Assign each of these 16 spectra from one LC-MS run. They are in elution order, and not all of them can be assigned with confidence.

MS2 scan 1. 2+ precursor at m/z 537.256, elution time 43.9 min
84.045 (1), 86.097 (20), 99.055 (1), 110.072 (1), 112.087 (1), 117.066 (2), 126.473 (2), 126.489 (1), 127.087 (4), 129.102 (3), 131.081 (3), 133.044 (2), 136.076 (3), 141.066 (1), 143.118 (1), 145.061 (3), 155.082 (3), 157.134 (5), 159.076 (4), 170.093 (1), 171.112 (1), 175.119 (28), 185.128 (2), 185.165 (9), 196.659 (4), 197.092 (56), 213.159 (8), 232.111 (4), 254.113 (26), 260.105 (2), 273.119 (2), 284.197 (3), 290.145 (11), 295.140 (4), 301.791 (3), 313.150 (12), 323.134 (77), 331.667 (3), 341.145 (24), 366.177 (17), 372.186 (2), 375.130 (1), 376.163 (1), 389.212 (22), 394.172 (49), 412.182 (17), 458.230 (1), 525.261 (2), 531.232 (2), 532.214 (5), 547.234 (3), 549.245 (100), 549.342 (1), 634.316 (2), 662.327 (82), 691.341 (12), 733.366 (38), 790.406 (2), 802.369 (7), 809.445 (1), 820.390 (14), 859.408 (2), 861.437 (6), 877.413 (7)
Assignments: y1 +R (175.119), y2 +D (290.145), y3 +V (389.212), y4 +C(+57.02) (549.245), y5 +L (662.327), y5^2+ (331.667), y6 +A (733.366), y7 +S (820.390), y8 +G (877.413), b2 +VN(-17.03) (197.092), b3 +G (254.113), b4 +S (341.145), b5 +A (412.182), b6 +L (525.261), y2-NH3 (273.119), y3-NH3 (372.186), y4-H2O (531.232), y4-NH3 (532.214), y8-H2O (859.408), b4-H2O (323.134), b5-H2O (394.172), a4 (313.150), GS-CO internal (117.066), SA-CO internal (131.081), SA-H2O internal (141.066), GS internal (145.061), AL-CO internal (157.134), SA internal (159.076), AL internal (185.128), C(+57.02)V-CO internal (232.111), C(+57.02)V internal (260.105), C(+57.02)VD internal (375.130), imm L/I (86.097), imm R-NH3 (112.087), imm C(cam) (133.044)
Candidates:
1. VN(-17.03)GSALC(+57.02)VDR (prob. 75%)

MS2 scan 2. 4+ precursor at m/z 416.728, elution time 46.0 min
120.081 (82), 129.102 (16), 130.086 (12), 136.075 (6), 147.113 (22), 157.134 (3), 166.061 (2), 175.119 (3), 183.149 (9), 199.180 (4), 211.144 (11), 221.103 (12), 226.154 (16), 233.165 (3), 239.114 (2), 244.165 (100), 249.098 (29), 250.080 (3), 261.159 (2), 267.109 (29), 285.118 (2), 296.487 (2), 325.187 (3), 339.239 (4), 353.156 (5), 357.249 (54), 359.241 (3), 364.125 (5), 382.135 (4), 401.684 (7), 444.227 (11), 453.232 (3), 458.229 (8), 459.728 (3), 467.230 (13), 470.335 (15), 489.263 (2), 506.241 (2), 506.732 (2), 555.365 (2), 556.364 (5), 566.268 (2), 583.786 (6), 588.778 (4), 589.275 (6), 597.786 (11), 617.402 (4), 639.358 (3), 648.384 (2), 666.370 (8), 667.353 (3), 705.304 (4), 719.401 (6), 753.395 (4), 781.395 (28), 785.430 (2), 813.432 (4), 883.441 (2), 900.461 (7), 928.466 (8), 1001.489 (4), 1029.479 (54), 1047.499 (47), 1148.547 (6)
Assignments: y1 +K (147.113), y2 +P (244.165), y3 +L (357.249), y4 +L (470.335), y5 +F (617.402), b2 +EH (267.109), b3 +N(+0.98) (382.135), b8^2+ (467.230), b9 +N (1047.499), b10^2+ +F (597.786), y1-H2O (129.102), y1-NH3 (130.086), y2-H2O (226.154), y3-H2O (339.239), b2-H2O (249.098), b3-H2O (364.125), b6-H2O (705.304), b6-H2O^2+ (353.156), b7-H2O^2+ (401.684), b8-H2O^2+ (458.229), b9-H2O (1029.479), b10-H2O^2+ (588.778), b10-NH3^2+ (589.275), a2 (239.114), PI-CO internal (183.149), PI internal (211.144), FL-CO internal (233.165), FL internal (261.159), PIN internal (325.187), imm F (120.081)
Candidates:
1. EHN(+0.98)GQRPINFLLPK (prob. 98%)
Elemental formula: C75H118N22O21
Calculated monoisotopic mass: 1662.8842 Da

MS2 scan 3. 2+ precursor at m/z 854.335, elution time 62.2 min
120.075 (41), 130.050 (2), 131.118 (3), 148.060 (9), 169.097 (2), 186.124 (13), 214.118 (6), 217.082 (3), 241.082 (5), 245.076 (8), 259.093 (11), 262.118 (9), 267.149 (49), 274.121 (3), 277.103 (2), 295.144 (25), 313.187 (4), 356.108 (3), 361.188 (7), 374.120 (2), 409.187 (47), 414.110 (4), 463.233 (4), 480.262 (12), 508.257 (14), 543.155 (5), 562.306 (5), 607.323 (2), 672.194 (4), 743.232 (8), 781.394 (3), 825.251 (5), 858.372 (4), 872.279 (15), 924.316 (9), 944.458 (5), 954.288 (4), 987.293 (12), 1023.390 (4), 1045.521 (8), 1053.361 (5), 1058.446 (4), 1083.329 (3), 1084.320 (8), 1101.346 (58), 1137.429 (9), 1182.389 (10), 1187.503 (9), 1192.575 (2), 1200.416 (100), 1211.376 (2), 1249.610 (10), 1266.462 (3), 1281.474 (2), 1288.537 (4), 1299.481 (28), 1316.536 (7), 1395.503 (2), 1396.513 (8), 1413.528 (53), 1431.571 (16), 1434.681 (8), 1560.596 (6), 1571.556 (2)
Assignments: y1 +E (148.060), y2 +E (277.103), y3 +D(+21.98) (414.110), y4 +E (543.155), y5 +E (672.194), y6 +A (743.232), y7 +E (872.279), y8 +D (987.293), y9 +N (1101.346), y10 +V (1200.416), y11 +V (1299.481), y12 +N (1413.528), b2 +FF (295.144), b3 +N (409.187), b4 +V (508.257), b5 +V (607.323), b12 (1431.571), b13 +E (1560.596), y1-H2O (130.050), y2-H2O (259.093), y9-H2O (1083.329), y9-NH3 (1084.320), y11-H2O (1281.474), y12-H2O (1395.503), y12-NH3 (1396.513), a2 (267.149), a4 (480.262), NV-CO internal (186.124), NV internal (214.118), DE-CO internal (217.082), DE internal (245.076), FN internal (262.118), NVV internal (313.187), FNV internal (361.188)
Candidates:
1. FFNVVNDEAEEDEE with a sodium ion in place of a proton (+21.982 Da) (unlocalised) (prob. 90%)

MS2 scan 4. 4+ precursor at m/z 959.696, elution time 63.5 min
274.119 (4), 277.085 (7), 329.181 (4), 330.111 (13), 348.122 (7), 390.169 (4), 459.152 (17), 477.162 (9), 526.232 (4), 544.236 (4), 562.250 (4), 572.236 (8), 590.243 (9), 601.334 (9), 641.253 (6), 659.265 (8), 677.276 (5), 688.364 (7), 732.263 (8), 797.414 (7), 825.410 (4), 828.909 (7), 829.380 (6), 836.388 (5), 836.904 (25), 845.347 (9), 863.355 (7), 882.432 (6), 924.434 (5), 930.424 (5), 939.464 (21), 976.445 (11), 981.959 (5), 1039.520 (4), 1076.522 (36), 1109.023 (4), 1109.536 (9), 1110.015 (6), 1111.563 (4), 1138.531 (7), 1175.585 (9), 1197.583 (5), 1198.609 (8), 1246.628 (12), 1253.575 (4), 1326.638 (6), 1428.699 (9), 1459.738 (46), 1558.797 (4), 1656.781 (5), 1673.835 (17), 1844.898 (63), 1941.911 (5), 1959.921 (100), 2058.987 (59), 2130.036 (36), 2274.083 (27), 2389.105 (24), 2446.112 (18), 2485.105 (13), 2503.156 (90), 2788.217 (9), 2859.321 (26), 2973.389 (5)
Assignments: y5 (601.334), y6 +S (688.364), y7 +H (825.410), y8 +G (882.432), y9 +G (939.464), y10 +H (1076.522), y11 +V (1175.585), y12 +A (1246.628), y15 +GGV (1459.738), y16 +V (1558.797), y19 +GDN (1844.898), y20 +D (1959.921), y21 +V (2058.987), y22 +A (2130.036), y23^2+ +S (1109.023), y24 +G (2274.083), y25 +N(+0.98) (2389.105), y26 +G (2446.112), y27 +G (2503.156), b3 +EAM(+15.99) (348.122), b4 +E (477.162), b5 +I (590.243), b6 +S (677.276), b7 +W (863.355), b8 +L (976.445), y20-H2O (1941.911), y27-H2O (2485.105), b3-H2O (330.111), b4-H2O (459.152), b5-H2O (572.236), b6-H2O (659.265), b7-H2O (845.347), b35-H2O^2+ (1656.781), a5 (562.250), SW internal (274.119), M(+15.99)E internal (277.085), M(+15.99)EI internal (390.169)
Candidates:
1. EAM(+15.99)EISWLANGIGGN(+0.98)GSAVDGDNVGGVAVHGGHSPTVER via the M+2 peak (prob. 65%)
2. EAM(+15.99)EISWLAN(+0.98)GIGGNGSAVDGDNVGGVAVHGGHSPTVER via the M+2 peak (prob. 20%)

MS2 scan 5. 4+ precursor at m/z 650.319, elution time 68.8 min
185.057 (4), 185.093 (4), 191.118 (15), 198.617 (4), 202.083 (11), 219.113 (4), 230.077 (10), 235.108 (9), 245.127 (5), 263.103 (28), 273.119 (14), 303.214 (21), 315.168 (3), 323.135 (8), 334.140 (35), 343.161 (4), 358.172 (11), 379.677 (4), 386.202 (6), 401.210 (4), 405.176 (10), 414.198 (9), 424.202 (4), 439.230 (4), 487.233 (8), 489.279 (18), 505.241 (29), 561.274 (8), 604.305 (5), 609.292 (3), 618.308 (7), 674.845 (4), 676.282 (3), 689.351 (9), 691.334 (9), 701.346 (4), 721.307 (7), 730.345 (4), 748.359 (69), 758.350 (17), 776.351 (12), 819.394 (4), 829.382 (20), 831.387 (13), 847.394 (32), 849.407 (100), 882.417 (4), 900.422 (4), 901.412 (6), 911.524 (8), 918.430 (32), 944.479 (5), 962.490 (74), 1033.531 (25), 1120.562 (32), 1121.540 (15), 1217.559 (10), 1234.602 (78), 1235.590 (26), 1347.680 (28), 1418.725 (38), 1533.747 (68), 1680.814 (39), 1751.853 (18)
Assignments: y2 +RK (303.214), y4 +AD (489.279), y5 +D (604.305), y6 +S (691.334), y7 +G (748.359), y8 +T (849.407), y9 +L (962.490), y10 +A (1033.531), y11 +S (1120.562), y12 +N (1234.602), y13 +I (1347.680), y14 +A (1418.725), y15 +D (1533.747), y16 +F (1680.814), y17 +A (1751.853), b2 +N(+0.98)N (230.077), b3 +K (358.172), b4 +F (505.241), b7 +PSS (776.351), b8 +A (847.394), b8^2+ (424.202), b9 +A (918.430), y3-NH3 (401.210), y7-H2O (730.345), y8-H2O (831.387), y9-H2O (944.479), y12-NH3^2+ (609.292), y14-NH3^2+ (701.346), b4-H2O (487.233), b7-H2O (758.350), b7-H2O^2+ (379.677), b8-H2O (829.382), b9-H2O (900.422), b9-NH3 (901.412), a2 (202.083), a8 (819.394), PS internal (185.093), AF-CO internal (191.118), AF internal (219.113), FD-CO internal (235.108), FP internal (245.127), FD internal (263.103), NSA internal (273.119), INS internal (315.168), AFD internal (334.140), PSSA internal (343.161), AINS internal (386.202), AAFD internal (405.176), DAIN internal (414.198)
Candidates:
1. N(+0.98)NKFPSSAAFDAINSALTGSDADRK (prob. 55%)
2. NN(+0.98)KFPSSAAFDAINSALTGSDADRK (prob. 40%)
Positional isomers that this scan does not fully resolve.

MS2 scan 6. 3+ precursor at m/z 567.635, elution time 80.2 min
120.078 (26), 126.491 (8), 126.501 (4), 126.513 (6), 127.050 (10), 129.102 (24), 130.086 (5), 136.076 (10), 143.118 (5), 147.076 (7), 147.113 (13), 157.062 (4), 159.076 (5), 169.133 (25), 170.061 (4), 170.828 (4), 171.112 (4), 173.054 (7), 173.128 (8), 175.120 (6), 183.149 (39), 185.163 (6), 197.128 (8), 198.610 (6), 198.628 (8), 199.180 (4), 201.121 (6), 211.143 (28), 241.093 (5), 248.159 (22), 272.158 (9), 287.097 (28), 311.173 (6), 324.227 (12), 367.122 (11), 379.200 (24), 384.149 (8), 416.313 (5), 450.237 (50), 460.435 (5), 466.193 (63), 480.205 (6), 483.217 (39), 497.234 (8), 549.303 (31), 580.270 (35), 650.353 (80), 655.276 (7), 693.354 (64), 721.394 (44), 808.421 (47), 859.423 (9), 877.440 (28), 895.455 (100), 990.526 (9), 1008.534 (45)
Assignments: y1 +K (147.113), y2 +T (248.159), y3 +M (379.200), y4 +A (450.237), y5 +V (549.303), y6 +T (650.353), y7 +A (721.394), y8 +S (808.421), y9 +S (895.455), y10 +L (1008.534), b2 +N(+0.98)G (173.054), b3 +N (287.097), b4 +P (384.149), b5 +V (483.217), b6 +P (580.270), b7 +I (693.354), y1-H2O (129.102), y1-NH3 (130.086), y9-H2O (877.440), y10-H2O (990.526), b4-NH3 (367.122), b5-NH3 (466.193), VA-CO internal (143.118), SA internal (159.076), PV-CO internal (169.133), VA internal (171.112), LS-CO internal (173.128), PI-CO internal (183.149), PV internal (197.128), LS internal (201.121), PI internal (211.143), ATV internal (272.158), NPV internal (311.173), PIL internal (324.227)
Candidates:
1. N(+0.98)GNPVPILSSATVAMTK (prob. 90%)
Elemental formula: C73H125N19O25S
Calculated monoisotopic mass: 1699.8815 Da

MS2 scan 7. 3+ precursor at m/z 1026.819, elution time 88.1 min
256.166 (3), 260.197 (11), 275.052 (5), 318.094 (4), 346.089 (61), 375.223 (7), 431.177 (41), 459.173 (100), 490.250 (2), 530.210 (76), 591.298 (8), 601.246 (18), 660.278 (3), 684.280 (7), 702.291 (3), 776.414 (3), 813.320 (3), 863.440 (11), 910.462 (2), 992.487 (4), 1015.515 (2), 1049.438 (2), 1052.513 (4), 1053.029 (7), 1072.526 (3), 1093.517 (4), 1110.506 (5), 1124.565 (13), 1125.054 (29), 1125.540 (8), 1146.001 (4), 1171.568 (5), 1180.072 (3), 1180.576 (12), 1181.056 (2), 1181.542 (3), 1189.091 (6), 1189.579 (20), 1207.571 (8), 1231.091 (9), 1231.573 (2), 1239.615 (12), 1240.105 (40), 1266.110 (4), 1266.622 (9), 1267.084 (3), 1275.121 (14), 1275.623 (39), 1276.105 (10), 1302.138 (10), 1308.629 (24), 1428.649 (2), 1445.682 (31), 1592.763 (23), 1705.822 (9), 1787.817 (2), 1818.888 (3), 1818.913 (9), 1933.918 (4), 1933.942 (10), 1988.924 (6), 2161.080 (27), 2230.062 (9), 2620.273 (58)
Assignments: y2 +LK (260.197), y3 +D (375.223), y4 +D (490.250), y5 +T (591.298), y7 +GK (776.414), y8 +S (863.440), y9 +E (992.487), y11 +NT (1207.571), y12 +T (1308.629), y13 +H (1445.682), y14 +F (1592.763), y15 +L (1705.822), y16 +L (1818.913), y17 +D (1933.942), y20 +GGI (2161.080), y21^2+ +S (1124.565), y22^2+ +E (1189.091), y23^2+ +T (1239.615), y24^2+ +A (1275.121), y25 +A (2620.273), b2 +C(+39.99)M (275.052), b3 +A (346.089), b4 +L (459.173), b5 +A (530.210), b6 +A (601.246), b7 +T (702.291), y11-H2O (1189.579), y13-NH3 (1428.649), y18-NH3^2+ (1015.515), y20-NH3^2+ (1072.526), y22-H2O^2+ (1180.072), y22-NH3^2+ (1180.576), y23-NH3^2+ (1231.091), y24-H2O^2+ (1266.110), y24-NH3^2+ (1266.622), y25-NH3^2+ (1302.138), b7-H2O (684.280), b8-H2O (813.320), a3 (318.094), a4 (431.177), ALA internal (256.166), y24^2+ iso1 (1275.623)
Candidates:
1. C(+39.99)MALAATESGGIDLLFHTNTESGKTDDLK (prob. 75%)

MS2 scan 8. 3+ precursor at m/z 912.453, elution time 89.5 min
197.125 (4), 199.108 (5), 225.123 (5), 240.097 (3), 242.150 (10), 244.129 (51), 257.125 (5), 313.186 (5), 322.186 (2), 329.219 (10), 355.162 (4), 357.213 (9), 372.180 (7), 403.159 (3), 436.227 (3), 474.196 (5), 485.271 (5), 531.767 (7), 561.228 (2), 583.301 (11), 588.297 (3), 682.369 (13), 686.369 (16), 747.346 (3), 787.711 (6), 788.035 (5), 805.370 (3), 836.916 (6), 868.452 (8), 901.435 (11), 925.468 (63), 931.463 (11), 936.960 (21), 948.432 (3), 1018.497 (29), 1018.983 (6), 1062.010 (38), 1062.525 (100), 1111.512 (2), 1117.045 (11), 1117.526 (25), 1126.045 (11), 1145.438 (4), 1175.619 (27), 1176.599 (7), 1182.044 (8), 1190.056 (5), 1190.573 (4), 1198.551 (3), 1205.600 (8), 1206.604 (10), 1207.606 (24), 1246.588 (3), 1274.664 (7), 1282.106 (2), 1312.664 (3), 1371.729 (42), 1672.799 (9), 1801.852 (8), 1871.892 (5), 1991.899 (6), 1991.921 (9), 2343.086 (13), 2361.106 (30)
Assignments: y2 +FR (322.186), y3 +N (436.227), y4 +F (583.301), y5 +V (682.369), y6 +W (868.452), y7 +G (925.468), y8 +H (1062.525), y8^2+ (531.767), y9 +I (1175.619), y9^2+ (588.297), y10 +V (1274.664), y11 +P (1371.729), y11^2+ (686.369), y14^2+ +N(-17.03)GF (836.916), y15 +E (1801.852), y15^2+ (901.435), y16^2+ +A (936.960), y17^2+ +Y (1018.497), y18^2+ +S (1062.010), y19^2+ +Q (1126.045), y20^2+ +Q (1190.056), y21^2+ +L (1246.588), y22^2+ +A (1282.106), b3 +TAA (244.129), b4 +L (357.213), b5 +Q (485.271), b22^2+ (1207.606), y19-H2O^2+ (1117.045), y19-NH3^2+ (1117.526), y20-H2O (2361.106), b19-NH3^2+ (1018.983), a4 (329.219), LQ internal (242.150), QQ internal (257.125), ALQ internal (313.186)
Candidates:
1. TAALQQSYAEN(-17.03)GFPVIHGWVFNFR (prob. 70%)

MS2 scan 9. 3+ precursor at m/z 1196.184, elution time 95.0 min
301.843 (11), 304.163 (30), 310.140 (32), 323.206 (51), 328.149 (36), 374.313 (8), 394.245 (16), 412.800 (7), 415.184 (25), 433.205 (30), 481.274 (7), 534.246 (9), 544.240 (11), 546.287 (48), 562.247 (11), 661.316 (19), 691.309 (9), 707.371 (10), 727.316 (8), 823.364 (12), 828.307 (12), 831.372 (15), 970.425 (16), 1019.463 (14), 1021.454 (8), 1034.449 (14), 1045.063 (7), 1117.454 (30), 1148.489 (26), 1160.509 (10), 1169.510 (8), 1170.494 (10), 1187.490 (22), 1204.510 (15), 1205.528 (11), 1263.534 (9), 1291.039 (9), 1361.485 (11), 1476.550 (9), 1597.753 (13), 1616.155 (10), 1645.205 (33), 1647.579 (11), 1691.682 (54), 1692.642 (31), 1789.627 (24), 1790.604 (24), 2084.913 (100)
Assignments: y2 +ER (304.163), y3 +E (433.205), y4 +I (546.287), y5 +D (661.316), y6 +S(+79.97) (828.307), y9 +STT (1117.454), y11 +DE (1361.485), y12 +D (1476.550), y14 +TD (1692.642), y28^2+ (1645.205), y7-H3PO4 (831.372), y9-H3PO4 (1019.463), y10-H3PO4 (1148.489), y11-H3PO4 (1263.534), y15-H3PO4 (1691.682), y19-H3PO4 (2084.913), PTE-H2O internal (310.140), PPK internal (323.206), PTE internal (328.149), PPKA internal (394.245), PTES internal (415.184)
Candidates:
1. TVPTESFFNFFSPPKAPTDDDESTTS(+79.97)DIEER (prob. 50%)
2. TVPTESFFNFFSPPKAPTDDDES(+79.97)TTSDIEER (prob. 15%)
3. TVPTESFFNFFSPPKAPTDDDESTT(+79.97)SDIEER (prob. 10%)
4. TVPTESFFNFFSPPKAPTDDDEST(+79.97)TSDIEER (prob. 10%)
Positional isomers that this scan does not fully resolve.

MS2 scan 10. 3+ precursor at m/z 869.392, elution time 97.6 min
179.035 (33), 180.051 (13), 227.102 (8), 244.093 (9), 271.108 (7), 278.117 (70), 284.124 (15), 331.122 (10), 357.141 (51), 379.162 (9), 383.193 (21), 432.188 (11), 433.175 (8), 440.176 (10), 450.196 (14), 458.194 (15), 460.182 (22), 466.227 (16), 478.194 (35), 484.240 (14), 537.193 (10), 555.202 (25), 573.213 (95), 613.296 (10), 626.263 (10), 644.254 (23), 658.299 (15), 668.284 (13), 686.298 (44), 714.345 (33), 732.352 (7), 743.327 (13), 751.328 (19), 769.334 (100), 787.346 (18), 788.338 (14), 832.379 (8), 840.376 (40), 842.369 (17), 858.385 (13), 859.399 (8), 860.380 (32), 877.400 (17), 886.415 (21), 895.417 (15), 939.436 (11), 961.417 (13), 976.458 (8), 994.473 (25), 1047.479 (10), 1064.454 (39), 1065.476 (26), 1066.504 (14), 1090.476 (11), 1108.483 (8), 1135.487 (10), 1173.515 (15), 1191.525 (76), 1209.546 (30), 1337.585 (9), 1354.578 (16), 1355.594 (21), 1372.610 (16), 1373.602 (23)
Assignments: y2 +VC(+57.02) (278.117), y3 +T (379.162), y10 (1064.454), y11 +A (1135.487), b3 +AGD (244.093), b4 +S (331.122), b5 +F (478.194), b9 (860.380), b10 +T (961.417), b11 +F (1108.483), b12 +T (1209.546), b13 +Y (1372.610), b5-H2O (460.182), b9-H2O (842.369), b11-H2O (1090.476), b12-H2O (1191.525), b13-H2O (1354.578), a5 (450.196), a9 (832.379), PEG internal (284.124), PSGD internal (357.141), PEGV internal (383.193), PEGVT internal (484.240), PSGDTD internal (573.213), b13 iso1 (1373.602)
Candidates:
1. AGDSFPEGVTFTYVAPSGDTDLTVC(+57.02) (prob. 99%)
Elemental formula: C114H168N26O42S
Calculated monoisotopic mass: 2605.1530 Da

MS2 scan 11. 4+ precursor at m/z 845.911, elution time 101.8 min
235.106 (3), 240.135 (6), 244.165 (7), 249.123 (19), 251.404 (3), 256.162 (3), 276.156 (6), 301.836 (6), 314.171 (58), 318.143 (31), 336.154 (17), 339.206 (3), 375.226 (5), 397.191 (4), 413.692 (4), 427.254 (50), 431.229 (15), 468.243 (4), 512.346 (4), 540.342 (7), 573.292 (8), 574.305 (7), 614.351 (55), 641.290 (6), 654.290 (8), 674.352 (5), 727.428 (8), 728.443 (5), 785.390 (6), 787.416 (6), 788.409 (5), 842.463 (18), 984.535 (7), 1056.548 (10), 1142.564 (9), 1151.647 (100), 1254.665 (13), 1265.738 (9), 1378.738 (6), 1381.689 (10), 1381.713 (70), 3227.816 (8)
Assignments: y2 +EK (276.156), y3 +V (375.226), y6 +PAA (614.351), y7 +I (727.428), y8 +D (842.463), y10 +AA (984.535), b2 +TF (249.123), b3 +S (336.154), b3-H2O (318.143), b4-H2O (431.229), PAA internal (240.135), PAAVE internal (468.243)
Candidates:
1. TFSLPPSVMEDC(+57.02)SFVGVEPPM(+15.99)AAADIPAAVEK via the M+2 peak (prob. 50%)
2. TFSLPPSVM(+15.99)EDC(+57.02)SFVGVEPPMAAADIPAAVEK via the M+2 peak (prob. 40%)
Positional isomers that this scan does not fully resolve.

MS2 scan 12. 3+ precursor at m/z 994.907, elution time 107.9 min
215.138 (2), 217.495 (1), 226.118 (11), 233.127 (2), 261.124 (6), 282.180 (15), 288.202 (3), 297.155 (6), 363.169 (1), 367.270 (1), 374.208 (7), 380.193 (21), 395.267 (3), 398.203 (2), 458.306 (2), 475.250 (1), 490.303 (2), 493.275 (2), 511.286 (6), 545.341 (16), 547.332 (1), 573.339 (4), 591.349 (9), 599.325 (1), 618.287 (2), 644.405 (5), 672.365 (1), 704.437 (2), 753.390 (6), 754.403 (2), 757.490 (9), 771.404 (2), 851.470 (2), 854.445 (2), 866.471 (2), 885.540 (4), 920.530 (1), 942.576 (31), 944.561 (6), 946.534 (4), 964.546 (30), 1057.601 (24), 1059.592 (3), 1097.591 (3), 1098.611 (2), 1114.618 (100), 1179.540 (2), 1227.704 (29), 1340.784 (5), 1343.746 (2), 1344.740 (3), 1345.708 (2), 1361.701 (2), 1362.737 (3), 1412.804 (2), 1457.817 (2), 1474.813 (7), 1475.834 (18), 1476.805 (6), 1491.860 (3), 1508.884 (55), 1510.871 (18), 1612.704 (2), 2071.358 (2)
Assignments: y2 +LR (288.202), y4 +GI (458.306), y5 +S (545.341), y6 +V (644.405), y7 +L (757.490), y8 +Q (885.540), y9 +G (942.576), y10 +N(+0.98) (1057.601), y11 +G (1114.618), y12 +L (1227.704), y13 +L (1340.784), y15 +PA (1508.884), b4 (490.303), b5 +T (591.349), b7 +PY (851.470), b8 +L (964.546), b13 (1474.813), y11-NH3 (1097.591), y15-NH3 (1491.860), b5-H2O (573.339), b8-H2O (946.534), b12-H2O (1343.746), b12-NH3 (1344.740), b12-H2O^2+ (672.365), b13-NH3 (1457.817), TL internal (215.138), PQ internal (226.118), PY-CO internal (233.127), PY internal (261.124), LPA internal (282.180), PQA internal (297.155), PYL internal (374.208), LPAL internal (395.267), PQAT internal (398.203), PQATL internal (511.286)
Candidates:
1. KTLFTPYLPQATLPALLGN(+0.98)GQLVSGILR (prob. 99%)
Elemental formula: C139H228N34O38
Calculated monoisotopic mass: 2981.6954 Da

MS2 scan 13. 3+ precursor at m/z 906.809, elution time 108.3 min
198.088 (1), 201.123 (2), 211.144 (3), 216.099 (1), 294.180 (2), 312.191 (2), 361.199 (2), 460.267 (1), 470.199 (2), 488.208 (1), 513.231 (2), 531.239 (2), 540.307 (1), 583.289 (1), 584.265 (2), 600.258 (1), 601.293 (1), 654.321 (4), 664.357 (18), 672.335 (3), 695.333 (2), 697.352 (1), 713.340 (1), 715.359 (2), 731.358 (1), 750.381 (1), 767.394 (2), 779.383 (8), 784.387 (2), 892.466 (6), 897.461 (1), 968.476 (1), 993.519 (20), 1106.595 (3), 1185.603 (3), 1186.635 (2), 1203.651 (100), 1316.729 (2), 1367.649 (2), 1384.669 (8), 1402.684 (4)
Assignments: y2 +WR (361.199), y3 +V (460.267), y5 +GF (664.357), y6 +D (779.383), y7 +L (892.466), y8 +T (993.519), y9 +I (1106.595), y10 +P (1203.651), y11 +I (1316.729), b2 +SL (201.123), b5 +NTN(+0.98) (531.239), b7 +SI (731.358), b14 (1402.684), y10-NH3 (1186.635), b5-H2O (513.231), b6-H2O (600.258), b7-H2O (713.340), b8-H2O (784.387), b9-H2O (897.461), b14-H2O (1384.669), NT-H2O internal (198.088), IP internal (211.144), NT internal (216.099), TIP-H2O internal (294.180), TIP internal (312.191)
Candidates:
1. SLNTN(+0.98)SIALNTGNTIPITLDGFVWR (prob. 60%)
2. SLN(+0.98)TNSIALNTGNTIPITLDGFVWR (prob. 35%)
Positional isomers that this scan does not fully resolve.

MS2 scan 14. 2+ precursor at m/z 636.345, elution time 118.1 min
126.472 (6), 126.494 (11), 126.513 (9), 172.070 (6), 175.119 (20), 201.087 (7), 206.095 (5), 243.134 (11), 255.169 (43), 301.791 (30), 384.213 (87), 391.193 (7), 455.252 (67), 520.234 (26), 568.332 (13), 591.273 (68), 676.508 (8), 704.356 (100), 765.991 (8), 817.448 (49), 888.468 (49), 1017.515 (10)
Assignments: y1 +R (175.119), y3 +TD (391.193), y4 +E (520.234), y5 +A (591.273), y6 +L (704.356), y7 +I (817.448), y8 +A (888.468), y9 +E (1017.515), b2 +(+27.99)-IL (255.169), b3 +E (384.213), b4 +A (455.252), b5 +I (568.332), EA internal (201.087), LE internal (243.134)
Candidates:
1. (+27.99)-ILEAILAETDR (prob. 90%)
Elemental formula: C55H94N14O20
Calculated monoisotopic mass: 1270.6769 Da

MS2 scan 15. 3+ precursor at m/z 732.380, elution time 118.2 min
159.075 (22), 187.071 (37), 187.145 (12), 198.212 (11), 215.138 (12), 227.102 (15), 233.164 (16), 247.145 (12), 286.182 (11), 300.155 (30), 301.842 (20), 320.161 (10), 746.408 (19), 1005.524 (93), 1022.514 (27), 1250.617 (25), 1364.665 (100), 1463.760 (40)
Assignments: y6 (746.408), y8 +FE (1022.514), y10 +DL (1250.617), y11 +N (1364.665), b2 +DA (187.071), b3 +I (300.155), a2 (159.075), TL-CO internal (187.145), TL internal (215.138), FAT internal (320.161)
Candidates:
1. DAIFATLVNDLFELN(+0.98)KQDK (prob. 65%)
2. DAIFATLVNDLFELNKQ(+0.98)DK (prob. 20%)
Positional isomers that this scan does not fully resolve.

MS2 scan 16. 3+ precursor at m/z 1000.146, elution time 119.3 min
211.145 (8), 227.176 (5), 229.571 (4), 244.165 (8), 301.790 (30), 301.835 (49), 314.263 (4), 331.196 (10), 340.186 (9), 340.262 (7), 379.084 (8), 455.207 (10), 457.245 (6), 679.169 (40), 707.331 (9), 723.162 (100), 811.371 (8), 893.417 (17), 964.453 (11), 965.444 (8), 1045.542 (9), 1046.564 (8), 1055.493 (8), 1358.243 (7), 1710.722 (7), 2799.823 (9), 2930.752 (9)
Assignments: y2 +PK (244.165), y3 +S (331.196), y7 (811.371), y9 +ML (1055.493), b2 +LL (227.176), b3 +L (340.262), y15-NH3 (1710.722)
Candidates:
1. LLLIN(+0.98)GTQDGLMPIEDSMMLMEYGSPK via the M+1 peak (prob. 55%)

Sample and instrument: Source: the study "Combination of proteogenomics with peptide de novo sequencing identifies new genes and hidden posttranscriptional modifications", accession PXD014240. Material from Sordaria macrospora was analysed. Experimental condition: strain: R19027 (wild type); genotype: wild type; genome: PRJNA391581; material: mycelium; time: 7 days; medium: BMM liquid medium; method: trypsin digestion, pH 8. Digestion of the proteins employed trypsin.